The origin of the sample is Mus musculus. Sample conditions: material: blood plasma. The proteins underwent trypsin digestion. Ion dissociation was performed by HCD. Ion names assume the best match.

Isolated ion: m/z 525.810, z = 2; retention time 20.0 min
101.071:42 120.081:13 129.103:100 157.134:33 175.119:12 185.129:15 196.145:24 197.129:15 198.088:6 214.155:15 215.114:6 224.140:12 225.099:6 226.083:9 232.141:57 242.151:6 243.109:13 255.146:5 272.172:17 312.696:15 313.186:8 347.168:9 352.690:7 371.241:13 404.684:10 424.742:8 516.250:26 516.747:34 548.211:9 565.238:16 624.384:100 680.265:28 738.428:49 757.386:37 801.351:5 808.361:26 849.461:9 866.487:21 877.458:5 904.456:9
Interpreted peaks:
ion	m/z
y1	175.119
y2	272.172
y3	371.241
y6	624.384
y6(2+)	312.696
y7	738.428
y8	866.487
b2	185.129
b3	313.186
y2-17	255.146
y8-17	849.461
a2	157.134
immonium Q	101.071
Potential peptides:
#1 ALQNPGVVPR - 90%
Modified residues: none
Chemical formula: C46H79N15O13
Monoisotopic mass: 1049.5982 Da
Cleavages seen: 6 of 9
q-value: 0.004
Measured neutral mass: 1049.605 Da